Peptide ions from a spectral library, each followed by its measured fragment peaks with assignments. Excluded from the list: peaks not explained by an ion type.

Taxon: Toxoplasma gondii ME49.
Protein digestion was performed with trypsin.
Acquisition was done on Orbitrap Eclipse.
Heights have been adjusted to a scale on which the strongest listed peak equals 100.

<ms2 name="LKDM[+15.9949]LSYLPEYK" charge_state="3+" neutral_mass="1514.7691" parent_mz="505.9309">
<mz_array>129.102 130.086 136.075 147.113 199.107 201.123 223.107 227.102 251.103 263.069 268.639 292.167 310.176 325.184 376.153 390.166 421.208 439.219 440.250 463.188 504.250 536.272 589.340 617.333 649.356 686.354 704.363 803.429 812.418 839.437 849.420 867.430 899.454</mz_array>
<intensity_array>21 5 36 10 9 5 5 23 4 7 14 7 50 3 6 13 8 3 4 3 8 100 4 3 13 6 11 9 15 4 6 20 7</intensity_array>
<ion>"y1-H2O+" "y1-NH3+" "Y immonium" "y1+" "internal PE-CO" "internal LS" "internal SY-CO" "internal PE" "internal SY" "internal DM[+15.9949]" "y4++" "y2-H2O+" "y2+" "y5++" "internal DM[+15.9949]L" "internal PEY" "y3-H2O+" "y3+" "b4-CH4SO+" "internal DM[+15.9949]LS" "b4+" "y4+" "a5+" "b5+" "y5+" "b6-H2O+" "b6+" "b7-CH4SO+" "y6+" "a7+" "b7-H2O+" "b7+" "y7+"</ion>
</ms2>
P(correct): 0.99

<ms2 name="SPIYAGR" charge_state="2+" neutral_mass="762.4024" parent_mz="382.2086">
<mz_array>70.065 86.096 112.087 136.076 157.097 158.092 175.119 183.149 185.092 207.113 211.144 215.114 232.141 235.108 249.160 277.154 280.165 286.151 292.128 298.179 303.178 338.693 449.214 466.241 562.299 579.325 676.374</mz_array>
<intensity_array>65 46 3 8 42 9 18 26 22 4 8 7 6 6 4 4 4 9 2 2 20 8 6 100 2 63 4</intensity_array>
<ion>"P immonium" "L/I immonium" "R-NH3 immonium" "Y immonium" "a2+" "y1-NH3+" "y1+" "internal PI-CO" "b2+" "internal YA-CO" "internal PI" "y2-NH3+" "y2+" "internal YA" "internal IY-CO" "internal IY" "b3-H2O+" "y3-NH3+" "internal YAG" "b3+" "y3+" "y6++" "y4-NH3+" "y4+" "y5-NH3+" "y5+" "y6+"</ion>
</ms2>
P(correct): 0.99

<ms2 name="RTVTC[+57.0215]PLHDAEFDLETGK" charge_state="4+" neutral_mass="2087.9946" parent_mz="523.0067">
<mz_array>110.070 120.080 129.101 130.085 133.042 147.112 201.122 204.134 253.093 263.103 305.182 357.224 416.214 434.224 440.261 458.273 483.254 540.767 547.309 576.286 618.302 631.800 640.807 662.336 714.345 736.359 762.850 771.855 800.440 809.404 828.436 1124.517</mz_array>
<intensity_array>14 57 17 8 11 14 12 20 10 10 35 9 26 31 12 18 16 64 33 54 20 8 100 31 10 8 14 56 11 9 34 5</intensity_array>
<ion>"H immonium" "F immonium" "y1-H2O+" "y1-NH3+" "C(cam) immonium" "y1+" "internal TV" "y2+" "internal HD" "internal FD" "y3+" "b3+" "y4-H2O+" "y4+" "b4-H2O+" "b4+" "b8++" "b9++" "y5+" "b10++" "b5+" "b11-H2O++" "b11++" "y6+" "b12++" "y13++" "b13-H2O++" "b13++" "a7+" "y7+" "b7+" "y10+"</ion>
</ms2>
P(correct): 0.99

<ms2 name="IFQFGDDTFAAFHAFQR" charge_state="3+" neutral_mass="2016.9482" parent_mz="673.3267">
<mz_array>110.071 120.081 175.119 233.165 261.160 389.220 450.249 521.285 658.345 741.844 742.342 805.415 815.380 815.881 876.453 947.484 1094.548 1195.614</mz_array>
<intensity_array>16 100 29 58 28 14 14 35 49 21 28 51 30 34 51 50 34 14</intensity_array>
<ion>"H immonium" "F immonium" "y1+" "a2+" "b2+" "b3+" "y3+" "y4+" "y5+" "y13++" "y13++ isotope" "y6+" "y14++" "y14++ isotope" "y7+" "y8+" "y9+" "y10+"</ion>
</ms2>
P(correct): 0.99